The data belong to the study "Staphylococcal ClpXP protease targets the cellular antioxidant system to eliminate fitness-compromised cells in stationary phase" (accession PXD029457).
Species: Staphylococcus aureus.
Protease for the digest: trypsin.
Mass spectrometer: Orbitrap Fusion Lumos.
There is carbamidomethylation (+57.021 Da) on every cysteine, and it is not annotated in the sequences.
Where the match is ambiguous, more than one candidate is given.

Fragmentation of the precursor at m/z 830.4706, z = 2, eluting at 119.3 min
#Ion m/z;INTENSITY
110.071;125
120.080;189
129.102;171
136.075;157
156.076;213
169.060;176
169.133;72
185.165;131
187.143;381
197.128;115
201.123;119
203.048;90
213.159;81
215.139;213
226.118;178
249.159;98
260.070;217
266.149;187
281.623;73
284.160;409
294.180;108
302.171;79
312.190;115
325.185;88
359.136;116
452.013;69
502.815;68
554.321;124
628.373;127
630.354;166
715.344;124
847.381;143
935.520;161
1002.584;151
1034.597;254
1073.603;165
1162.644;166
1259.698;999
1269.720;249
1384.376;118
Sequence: ITSVPQVFQDILATK (probable)
Modifications: none
Formula: C76H126N18O23
Calculated mass: 1658.9243 Da
Order taken from the database: I1-T2, F8-K15
Explained peaks:
935.520 → y8
1034.597 → y9
1162.644 → y10
1259.698 → y11
630.354 → y11^2
215.139 → b2
302.171 → b3
129.102 → y1-H2O
197.128 → b2-H2O
284.160 → b3-H2O
187.143 → a2
226.118 → PQ internal
325.185 → VPQ internal
715.344 → PQVFQD internal
120.080 → immonium F